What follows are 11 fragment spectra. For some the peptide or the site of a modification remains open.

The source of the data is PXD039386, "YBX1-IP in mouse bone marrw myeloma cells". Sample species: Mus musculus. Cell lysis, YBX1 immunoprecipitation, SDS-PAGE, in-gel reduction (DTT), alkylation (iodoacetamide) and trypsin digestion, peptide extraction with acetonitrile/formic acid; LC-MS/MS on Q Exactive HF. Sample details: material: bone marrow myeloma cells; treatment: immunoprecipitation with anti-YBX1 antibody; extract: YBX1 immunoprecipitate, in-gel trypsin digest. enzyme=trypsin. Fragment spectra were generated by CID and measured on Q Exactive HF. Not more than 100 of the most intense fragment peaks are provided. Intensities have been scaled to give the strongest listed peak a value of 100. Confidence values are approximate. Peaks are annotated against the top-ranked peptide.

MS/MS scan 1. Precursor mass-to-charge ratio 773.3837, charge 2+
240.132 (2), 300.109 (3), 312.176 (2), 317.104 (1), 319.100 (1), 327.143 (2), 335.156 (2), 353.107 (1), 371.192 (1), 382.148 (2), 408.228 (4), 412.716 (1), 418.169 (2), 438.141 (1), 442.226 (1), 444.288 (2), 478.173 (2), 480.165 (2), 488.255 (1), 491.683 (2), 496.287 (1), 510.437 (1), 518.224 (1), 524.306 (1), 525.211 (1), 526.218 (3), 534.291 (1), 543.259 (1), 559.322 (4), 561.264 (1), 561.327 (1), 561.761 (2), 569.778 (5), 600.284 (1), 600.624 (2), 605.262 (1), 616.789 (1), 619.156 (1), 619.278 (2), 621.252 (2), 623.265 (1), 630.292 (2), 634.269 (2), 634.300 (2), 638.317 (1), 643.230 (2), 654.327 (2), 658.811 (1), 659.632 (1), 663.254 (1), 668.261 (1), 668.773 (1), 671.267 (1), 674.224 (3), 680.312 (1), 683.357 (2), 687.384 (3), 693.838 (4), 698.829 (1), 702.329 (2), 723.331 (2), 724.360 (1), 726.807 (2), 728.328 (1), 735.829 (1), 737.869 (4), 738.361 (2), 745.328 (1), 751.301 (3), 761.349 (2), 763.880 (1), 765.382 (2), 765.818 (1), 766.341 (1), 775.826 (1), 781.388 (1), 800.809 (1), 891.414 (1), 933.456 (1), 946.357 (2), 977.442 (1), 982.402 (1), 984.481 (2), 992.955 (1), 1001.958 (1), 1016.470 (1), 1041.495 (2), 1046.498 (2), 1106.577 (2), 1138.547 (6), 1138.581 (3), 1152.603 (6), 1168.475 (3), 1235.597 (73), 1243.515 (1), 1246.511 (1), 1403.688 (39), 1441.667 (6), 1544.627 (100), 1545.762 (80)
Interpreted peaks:
444.288,y4
559.322,y5 +N(+0.98)
687.384,y6 +Q
984.481,y8 +C(+57.02)H
1041.495,y9 +G
1138.547,y10 +P
569.778,y10^2+
1235.597,y11 +P
1403.688,y13 +PA
737.869,y14^2+ +A
240.132,b3 +AAP
408.228,b5 +AP
561.264,y10-NH3^2+
693.838,y13-NH3^2+
1545.762,precursor
Peptide call: AAPAPPGC(+57.02)HQN(+0.98)GVIR (fairly confident, 95%)
Calculated monoisotopic mass: 1544.7518 Da; Share of listed intensity explained: 49%

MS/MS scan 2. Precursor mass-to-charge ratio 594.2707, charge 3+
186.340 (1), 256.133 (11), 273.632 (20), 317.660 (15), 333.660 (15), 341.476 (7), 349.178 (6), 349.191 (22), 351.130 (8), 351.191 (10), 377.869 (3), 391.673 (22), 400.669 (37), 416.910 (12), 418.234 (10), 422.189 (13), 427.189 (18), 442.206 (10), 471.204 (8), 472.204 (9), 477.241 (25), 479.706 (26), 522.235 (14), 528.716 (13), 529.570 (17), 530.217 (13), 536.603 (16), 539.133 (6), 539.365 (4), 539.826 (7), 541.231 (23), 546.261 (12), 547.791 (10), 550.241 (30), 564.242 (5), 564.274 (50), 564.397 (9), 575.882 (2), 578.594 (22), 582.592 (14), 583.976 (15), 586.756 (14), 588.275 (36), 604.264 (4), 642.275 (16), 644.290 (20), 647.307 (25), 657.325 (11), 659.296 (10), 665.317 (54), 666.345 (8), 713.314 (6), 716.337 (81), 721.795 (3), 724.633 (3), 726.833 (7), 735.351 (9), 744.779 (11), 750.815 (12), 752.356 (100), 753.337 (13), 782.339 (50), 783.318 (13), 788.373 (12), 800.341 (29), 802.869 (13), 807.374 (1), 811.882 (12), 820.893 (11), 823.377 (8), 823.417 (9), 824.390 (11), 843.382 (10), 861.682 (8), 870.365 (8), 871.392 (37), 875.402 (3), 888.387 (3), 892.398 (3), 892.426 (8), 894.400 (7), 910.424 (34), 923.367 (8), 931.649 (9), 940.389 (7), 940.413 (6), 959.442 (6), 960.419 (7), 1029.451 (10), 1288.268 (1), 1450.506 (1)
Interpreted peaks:
349.178,y3 +SSR
477.241,y4 +Q
564.274,y5 +S
665.317,y6 +T
752.356,y7 +S
823.377,y8 +A
910.424,y9 +S
800.341,b7
400.669,b7^2+
871.392,b8 +A
479.706,b9^2+ +S
1029.451,b10 +A
546.261,y5-H2O
273.632,y5-H2O^2+
647.307,y6-H2O
892.426,y9-H2O
782.339,b7-H2O
783.318,b7-NH3
391.673,b7-H2O^2+
427.189,b8-H2O^2+
940.389,b9-H2O
471.204,b9-NH3^2+
550.241,b11-NH3^2+
843.382,a8
588.275,precursor-H2O^3+
Peptide call: (+57.02)-SAPKEDDASASTSQSSR (doubtful, 30%); alternatively SAPK(+57.02)EDDASASTSQSSR (doubtful, 15%); alternatively SAPKE(+57.02)DDASASTSQSSR (doubtful, 10%); alternatively SAPKED(+57.02)DASASTSQSSR (doubtful, 5%)
Same sequence; the site is what is uncertain.

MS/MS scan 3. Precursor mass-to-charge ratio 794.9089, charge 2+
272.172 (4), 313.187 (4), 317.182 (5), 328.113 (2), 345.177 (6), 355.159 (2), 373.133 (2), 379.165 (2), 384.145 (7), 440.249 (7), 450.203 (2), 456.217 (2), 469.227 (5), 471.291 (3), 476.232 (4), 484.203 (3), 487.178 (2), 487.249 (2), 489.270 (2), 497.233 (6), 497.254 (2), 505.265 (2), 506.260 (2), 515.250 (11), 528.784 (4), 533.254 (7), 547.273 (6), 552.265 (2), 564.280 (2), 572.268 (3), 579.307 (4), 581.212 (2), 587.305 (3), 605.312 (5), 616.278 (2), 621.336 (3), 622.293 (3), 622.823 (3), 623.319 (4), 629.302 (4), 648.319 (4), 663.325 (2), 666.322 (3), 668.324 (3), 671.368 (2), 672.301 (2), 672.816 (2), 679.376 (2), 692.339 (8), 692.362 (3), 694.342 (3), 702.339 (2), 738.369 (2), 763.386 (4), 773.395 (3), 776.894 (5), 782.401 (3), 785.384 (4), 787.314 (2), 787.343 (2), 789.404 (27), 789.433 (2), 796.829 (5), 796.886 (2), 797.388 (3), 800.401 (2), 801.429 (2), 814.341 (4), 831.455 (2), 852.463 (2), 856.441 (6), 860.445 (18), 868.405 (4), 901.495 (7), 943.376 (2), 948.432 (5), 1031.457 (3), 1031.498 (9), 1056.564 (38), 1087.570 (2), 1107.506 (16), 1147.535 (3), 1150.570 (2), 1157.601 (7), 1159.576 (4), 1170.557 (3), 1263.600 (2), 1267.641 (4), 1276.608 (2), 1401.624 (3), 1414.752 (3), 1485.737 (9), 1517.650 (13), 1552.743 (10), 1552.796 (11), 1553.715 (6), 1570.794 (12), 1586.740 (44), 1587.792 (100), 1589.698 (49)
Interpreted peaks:
605.312,y6
692.339,y7 +S
789.404,y8 +P
860.445,y9 +A
1056.564,y11 +PV
528.784,y11^2+
1157.601,y12 +T
579.307,y12^2+
622.823,y13^2+ +S
679.376,y14^2+ +L
1414.752,y15 +G
345.177,b4
533.254,b6 +ST
800.401,b9 +PVA
515.250,b6-H2O
782.401,b9-H2O
317.182,a4
505.265,a6
623.319,y13^2+ 13C
Peptide call: SSGLSTPVAPSAGHLAH (confident, 99%)
Calculated monoisotopic mass: 1587.8005 Da; Share of listed intensity explained: 24%; Cleavage: one end was not made by the enzyme

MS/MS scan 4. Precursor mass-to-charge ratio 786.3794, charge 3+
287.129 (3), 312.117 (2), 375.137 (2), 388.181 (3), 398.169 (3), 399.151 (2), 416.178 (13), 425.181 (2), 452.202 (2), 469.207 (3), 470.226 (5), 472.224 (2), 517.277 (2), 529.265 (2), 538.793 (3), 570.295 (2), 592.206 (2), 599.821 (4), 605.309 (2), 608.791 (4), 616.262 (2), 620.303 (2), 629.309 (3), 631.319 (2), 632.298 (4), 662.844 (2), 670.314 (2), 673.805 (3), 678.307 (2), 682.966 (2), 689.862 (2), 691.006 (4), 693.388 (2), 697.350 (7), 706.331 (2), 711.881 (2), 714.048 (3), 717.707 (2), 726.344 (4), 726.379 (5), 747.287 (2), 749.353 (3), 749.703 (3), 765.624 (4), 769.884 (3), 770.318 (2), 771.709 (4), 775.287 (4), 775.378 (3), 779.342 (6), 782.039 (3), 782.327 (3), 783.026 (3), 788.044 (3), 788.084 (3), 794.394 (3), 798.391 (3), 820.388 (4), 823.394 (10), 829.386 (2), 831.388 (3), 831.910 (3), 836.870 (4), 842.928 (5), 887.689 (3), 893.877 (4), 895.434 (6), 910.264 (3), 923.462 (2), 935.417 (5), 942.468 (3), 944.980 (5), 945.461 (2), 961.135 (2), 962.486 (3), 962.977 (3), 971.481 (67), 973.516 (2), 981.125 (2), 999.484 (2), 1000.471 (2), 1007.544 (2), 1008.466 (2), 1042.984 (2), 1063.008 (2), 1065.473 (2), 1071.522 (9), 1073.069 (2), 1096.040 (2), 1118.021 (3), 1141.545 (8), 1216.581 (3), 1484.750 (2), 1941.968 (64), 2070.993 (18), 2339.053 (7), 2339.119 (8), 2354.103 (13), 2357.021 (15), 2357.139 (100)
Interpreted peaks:
517.277,y4
632.298,y5 +N(+0.98)
820.388,y7 +TS
935.417,y8 +D
1216.581,y11 +PLA
608.791,y11^2+
794.394,y14^2+ +NKE
1941.968,y18
971.481,y18^2+
2070.993,y19 +E
691.006,y19^3+
1071.522,y20^2+ +A
287.129,b3 +SQA
416.178,b4 +E
1141.545,b11
962.486,y18-H2O^2+
962.977,y18-NH3^2+
1063.008,y20-NH3^2+
398.169,b4-H2O
399.151,b4-NH3
388.181,a4
2357.139,precursor
Peptide call: SQAEPLSGNKEPLADTSN(+0.98)NQQK (leaning, 70%); alternatively SQAEPLSGNKEPLADTSNN(+0.98)QQK (doubtful, 10%)
Same sequence; the site is what is uncertain.

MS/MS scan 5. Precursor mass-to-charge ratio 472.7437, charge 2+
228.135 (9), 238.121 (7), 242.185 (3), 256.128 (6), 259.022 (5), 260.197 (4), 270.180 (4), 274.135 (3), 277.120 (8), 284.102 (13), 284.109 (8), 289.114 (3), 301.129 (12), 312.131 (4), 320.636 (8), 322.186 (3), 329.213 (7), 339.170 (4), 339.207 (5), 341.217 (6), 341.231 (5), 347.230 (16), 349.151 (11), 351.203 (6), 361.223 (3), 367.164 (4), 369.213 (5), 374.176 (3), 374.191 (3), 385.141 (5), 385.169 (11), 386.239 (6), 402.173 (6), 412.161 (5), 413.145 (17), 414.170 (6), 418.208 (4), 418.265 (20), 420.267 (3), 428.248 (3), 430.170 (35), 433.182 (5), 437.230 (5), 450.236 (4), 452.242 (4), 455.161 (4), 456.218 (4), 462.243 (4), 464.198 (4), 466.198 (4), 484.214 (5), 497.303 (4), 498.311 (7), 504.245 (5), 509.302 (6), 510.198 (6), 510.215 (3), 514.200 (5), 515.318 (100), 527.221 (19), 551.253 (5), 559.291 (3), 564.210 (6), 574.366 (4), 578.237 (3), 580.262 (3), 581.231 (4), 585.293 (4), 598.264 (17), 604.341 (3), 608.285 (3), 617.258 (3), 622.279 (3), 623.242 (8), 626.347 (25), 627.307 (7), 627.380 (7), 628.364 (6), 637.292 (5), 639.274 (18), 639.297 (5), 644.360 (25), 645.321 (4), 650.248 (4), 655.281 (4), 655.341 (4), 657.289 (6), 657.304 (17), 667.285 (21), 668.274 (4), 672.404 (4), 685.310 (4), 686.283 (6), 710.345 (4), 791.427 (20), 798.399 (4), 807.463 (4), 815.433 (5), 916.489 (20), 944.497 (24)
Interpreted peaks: -
Peptide call: not identified

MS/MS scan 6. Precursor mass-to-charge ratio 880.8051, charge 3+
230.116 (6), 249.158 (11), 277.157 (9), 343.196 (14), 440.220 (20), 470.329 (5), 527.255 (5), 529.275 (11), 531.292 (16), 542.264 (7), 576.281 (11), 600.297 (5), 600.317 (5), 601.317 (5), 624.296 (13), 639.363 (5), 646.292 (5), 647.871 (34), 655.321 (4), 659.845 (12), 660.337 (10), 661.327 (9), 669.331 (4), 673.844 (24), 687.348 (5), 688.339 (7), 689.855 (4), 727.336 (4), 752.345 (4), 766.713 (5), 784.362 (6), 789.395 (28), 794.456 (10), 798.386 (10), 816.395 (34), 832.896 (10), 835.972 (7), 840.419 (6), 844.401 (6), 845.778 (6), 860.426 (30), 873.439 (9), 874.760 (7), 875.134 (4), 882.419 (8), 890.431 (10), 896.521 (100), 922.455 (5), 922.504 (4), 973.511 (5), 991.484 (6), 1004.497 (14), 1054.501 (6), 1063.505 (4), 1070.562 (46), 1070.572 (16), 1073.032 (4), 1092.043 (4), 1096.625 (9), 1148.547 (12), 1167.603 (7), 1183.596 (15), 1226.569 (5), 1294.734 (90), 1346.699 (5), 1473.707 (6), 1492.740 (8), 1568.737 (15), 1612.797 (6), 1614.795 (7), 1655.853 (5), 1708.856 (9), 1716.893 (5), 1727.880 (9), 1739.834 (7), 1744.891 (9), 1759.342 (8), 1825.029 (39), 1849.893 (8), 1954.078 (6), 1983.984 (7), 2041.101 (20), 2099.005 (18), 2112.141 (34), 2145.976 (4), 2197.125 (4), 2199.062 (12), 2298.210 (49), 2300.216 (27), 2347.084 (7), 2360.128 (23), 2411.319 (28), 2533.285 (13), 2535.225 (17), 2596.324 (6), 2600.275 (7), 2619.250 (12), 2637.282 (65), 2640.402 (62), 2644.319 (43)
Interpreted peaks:
470.329,y4
896.521,y8
1096.625,y10 +SL
1294.734,y12 +PT
647.871,y12^2+
794.456,y15^2+ +PPV
835.972,y16^2+ +T(-18.01)
1825.029,y18 +PG
1954.078,y19 +E
2041.101,y20 +S
2112.141,y21 +A
2298.210,y22 +W
2411.319,y23 +L
230.116,b2 +TQ
343.196,b3 +L
529.275,b4 +W
600.317,b5 +A
687.348,b6 +S
816.395,b7 +E
1346.699,b13
1744.891,b17
639.363,y12-NH3^2+
669.331,b6-H2O
798.386,b7-H2O
1614.795,b16-NH3
1727.880,b17-NH3
1716.893,a17
875.134,precursor-NH3^3+
2640.402,precursor
531.292,int(PGT(-18.01)PPV)
Peptide call: TQLWASEPGT(-18.01)PPVPTSLPSQNPILK (fairly confident, 90%)
Calculated monoisotopic mass: 2639.3959 Da; Share of listed intensity explained: 45%

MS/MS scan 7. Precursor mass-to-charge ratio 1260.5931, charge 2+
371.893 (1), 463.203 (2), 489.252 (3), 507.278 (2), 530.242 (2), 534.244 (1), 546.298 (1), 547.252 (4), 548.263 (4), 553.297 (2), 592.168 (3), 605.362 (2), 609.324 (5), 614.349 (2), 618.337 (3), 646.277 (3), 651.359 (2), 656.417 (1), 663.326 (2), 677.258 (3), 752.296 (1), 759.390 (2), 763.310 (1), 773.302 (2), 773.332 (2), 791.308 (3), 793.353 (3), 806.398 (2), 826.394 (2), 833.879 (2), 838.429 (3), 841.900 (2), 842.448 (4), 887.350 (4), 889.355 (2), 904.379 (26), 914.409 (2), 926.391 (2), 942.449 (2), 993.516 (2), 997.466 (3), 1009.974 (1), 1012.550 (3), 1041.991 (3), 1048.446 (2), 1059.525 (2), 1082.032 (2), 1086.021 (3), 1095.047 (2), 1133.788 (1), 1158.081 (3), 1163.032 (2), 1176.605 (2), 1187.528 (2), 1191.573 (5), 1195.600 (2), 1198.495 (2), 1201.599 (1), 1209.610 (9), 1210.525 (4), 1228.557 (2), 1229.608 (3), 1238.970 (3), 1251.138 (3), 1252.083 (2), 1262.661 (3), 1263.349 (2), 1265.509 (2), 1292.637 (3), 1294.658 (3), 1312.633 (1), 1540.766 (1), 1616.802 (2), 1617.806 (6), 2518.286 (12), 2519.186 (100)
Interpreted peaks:
609.324,y5
1191.573,y10
1292.637,y11 +T
1616.802,y14 +PQV
1082.032,y19^2+
677.258,b7
791.308,b8 +N
904.379,b9 +I
1228.557,b12 +PQV
887.350,b9-NH3
1210.525,b12-H2O
1252.083,precursor-NH3^2+
Peptide call: DGGQN(+0.98)GFNIPQVTPC(+57.02)PEVGEYLK (fairly confident, 90%)
Calculated monoisotopic mass: 2519.1639 Da; Share of listed intensity explained: 19%

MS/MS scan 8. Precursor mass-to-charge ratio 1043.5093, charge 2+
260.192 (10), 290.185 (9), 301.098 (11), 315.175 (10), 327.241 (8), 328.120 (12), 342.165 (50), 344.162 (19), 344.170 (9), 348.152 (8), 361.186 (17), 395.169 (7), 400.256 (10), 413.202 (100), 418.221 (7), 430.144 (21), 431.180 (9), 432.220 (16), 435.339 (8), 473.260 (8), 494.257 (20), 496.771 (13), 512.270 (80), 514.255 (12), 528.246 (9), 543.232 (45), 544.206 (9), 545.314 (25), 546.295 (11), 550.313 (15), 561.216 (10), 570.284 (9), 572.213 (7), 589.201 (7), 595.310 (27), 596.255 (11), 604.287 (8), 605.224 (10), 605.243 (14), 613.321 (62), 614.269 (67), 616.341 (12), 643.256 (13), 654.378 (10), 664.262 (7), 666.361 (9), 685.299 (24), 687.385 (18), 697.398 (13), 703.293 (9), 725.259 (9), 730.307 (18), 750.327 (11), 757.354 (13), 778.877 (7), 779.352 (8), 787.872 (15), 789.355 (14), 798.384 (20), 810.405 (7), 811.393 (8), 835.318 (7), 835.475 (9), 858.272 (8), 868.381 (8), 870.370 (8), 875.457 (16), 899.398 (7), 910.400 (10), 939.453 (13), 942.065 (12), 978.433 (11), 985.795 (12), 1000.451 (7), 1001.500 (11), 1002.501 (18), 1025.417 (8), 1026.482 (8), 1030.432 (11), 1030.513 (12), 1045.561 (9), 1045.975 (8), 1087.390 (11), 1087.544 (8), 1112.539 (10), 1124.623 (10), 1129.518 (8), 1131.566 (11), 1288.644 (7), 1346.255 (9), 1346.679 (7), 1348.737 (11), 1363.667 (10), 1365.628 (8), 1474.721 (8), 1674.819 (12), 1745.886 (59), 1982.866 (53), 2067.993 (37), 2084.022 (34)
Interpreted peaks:
361.186,y3 +DAR
432.220,y4 +A
616.341,y6 +AL
687.385,y7 +A
1001.500,y10 +QGE
787.872,y15^2+
342.165,b3 +(+27.99)-LEA
413.202,b4 +A
512.270,b5 +V
613.321,b6 +T
344.162,y3-NH3
1112.539,y11-NH3
778.877,y15-H2O^2+
779.352,y15-NH3^2+
494.257,b5-H2O
595.310,b6-H2O
810.405,b8-H2O
811.393,b8-NH3
939.453,b9-H2O
Peptide call: (+27.99)-LEAAVTQSEQQGEAALADAR (fairly confident, 90%)
Calculated monoisotopic mass: 2084.9974 Da; Share of listed intensity explained: 31%

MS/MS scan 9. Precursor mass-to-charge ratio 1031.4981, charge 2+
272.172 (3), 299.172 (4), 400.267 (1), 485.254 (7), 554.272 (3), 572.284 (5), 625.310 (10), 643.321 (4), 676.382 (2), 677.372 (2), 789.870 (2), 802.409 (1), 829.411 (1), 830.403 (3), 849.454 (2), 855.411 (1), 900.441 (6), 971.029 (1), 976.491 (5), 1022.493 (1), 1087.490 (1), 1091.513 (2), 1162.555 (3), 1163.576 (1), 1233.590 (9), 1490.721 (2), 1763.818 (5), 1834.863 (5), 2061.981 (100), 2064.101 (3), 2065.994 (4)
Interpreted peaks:
272.172,y2 +PR
400.267,y3 +K
676.382,y5 +FE
976.491,y8 +QGD
1091.513,y9 +D
1162.555,y10 +A
1233.590,y11 +A
1490.721,y13 +AW
1763.818,y15 +WS
1834.863,y16 +A
299.172,b3 +(+57.02)-VAA
485.254,b4 +W
572.284,b5 +S
643.321,b6 +A
829.411,b7 +W
900.441,b8 +A
554.272,b5-H2O
625.310,b6-H2O
1022.493,precursor-H2O^2+
2061.981,precursor
Peptide call: (+57.02)-VAAWSAWAADQGDFEKPR (leaning, 75%)

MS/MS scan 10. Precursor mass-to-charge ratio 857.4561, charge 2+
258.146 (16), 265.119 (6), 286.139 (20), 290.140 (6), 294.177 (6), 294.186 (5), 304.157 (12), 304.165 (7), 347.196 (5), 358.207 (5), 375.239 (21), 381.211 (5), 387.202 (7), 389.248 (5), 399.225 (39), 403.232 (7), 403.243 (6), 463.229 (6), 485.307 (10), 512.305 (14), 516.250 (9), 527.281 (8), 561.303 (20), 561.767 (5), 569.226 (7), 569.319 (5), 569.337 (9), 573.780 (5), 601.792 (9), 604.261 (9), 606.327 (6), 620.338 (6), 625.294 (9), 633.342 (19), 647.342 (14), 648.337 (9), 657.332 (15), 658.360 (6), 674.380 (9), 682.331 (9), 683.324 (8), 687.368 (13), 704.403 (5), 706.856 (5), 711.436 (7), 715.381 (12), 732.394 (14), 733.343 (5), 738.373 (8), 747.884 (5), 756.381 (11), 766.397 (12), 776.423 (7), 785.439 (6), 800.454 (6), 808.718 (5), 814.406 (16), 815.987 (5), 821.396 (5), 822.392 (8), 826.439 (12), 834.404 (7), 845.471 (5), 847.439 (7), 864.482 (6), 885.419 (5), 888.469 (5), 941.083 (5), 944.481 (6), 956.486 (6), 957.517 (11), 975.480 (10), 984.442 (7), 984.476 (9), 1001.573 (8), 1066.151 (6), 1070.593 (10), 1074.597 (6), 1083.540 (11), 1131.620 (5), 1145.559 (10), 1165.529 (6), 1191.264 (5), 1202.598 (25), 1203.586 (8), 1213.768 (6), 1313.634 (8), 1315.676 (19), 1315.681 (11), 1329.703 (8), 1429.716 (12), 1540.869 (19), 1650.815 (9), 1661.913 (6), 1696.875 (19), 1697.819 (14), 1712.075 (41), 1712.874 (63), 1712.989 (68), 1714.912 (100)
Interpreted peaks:
561.303,y5
674.380,y6 +L
888.469,y8 +VD
1145.559,y10 +PC(+57.02)
1202.598,y11 +G
601.792,y11^2+
1315.676,y12 +L
286.139,b2 +(+57.02)-DL
399.225,b3 +L
512.305,b4 +L
569.337,b5 +G
516.250,y9-NH3^2+
381.211,b3-H2O
258.146,a2
Peptide call: (+57.02)-DLLLGPC(+57.02)VDLPTTSR (leaning, 65%); alternatively D(+57.02)LLLGPC(+57.02)VDLPTTSR (doubtful, 10%)
Same sequence; the site is what is uncertain.

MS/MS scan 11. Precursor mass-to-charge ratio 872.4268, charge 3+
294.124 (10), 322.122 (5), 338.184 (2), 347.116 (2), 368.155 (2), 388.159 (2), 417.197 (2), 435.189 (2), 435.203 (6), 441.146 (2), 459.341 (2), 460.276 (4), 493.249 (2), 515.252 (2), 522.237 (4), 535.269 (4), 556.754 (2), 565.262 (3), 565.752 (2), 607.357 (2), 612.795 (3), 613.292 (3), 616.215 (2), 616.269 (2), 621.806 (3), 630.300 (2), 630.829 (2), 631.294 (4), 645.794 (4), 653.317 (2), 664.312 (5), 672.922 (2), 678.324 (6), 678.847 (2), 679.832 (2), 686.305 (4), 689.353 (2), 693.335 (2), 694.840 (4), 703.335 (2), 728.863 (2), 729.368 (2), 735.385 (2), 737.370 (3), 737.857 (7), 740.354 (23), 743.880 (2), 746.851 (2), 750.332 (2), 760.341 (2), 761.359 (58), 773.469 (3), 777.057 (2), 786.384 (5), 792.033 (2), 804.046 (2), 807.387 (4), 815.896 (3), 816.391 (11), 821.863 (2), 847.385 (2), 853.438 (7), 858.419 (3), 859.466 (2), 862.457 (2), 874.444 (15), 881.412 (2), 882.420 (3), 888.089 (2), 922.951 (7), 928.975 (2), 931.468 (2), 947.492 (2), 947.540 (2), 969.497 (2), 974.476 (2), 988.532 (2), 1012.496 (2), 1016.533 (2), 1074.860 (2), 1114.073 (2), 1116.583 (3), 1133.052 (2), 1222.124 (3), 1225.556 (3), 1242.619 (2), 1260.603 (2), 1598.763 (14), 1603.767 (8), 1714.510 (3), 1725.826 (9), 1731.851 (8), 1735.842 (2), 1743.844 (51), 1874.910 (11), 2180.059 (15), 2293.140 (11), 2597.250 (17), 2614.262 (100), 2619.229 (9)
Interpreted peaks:
653.317,y5
740.354,y6 +S
853.438,y7 +L
630.300,y10^2+ +NEY
947.492,y16^2+
2180.059,y19 +GDN
2293.140,y20 +L
522.237,b9^2+
565.752,b10^2+ +S
678.847,b12^2+ +II
678.324,y11-NH3^2+
556.754,b10-H2O^2+
1225.556,b11-H2O
613.292,b11-H2O^2+
Peptide call: (+27.99)-M(+15.99)FLGDNAHLSIINEYLSQSYQK (tentative, 40%)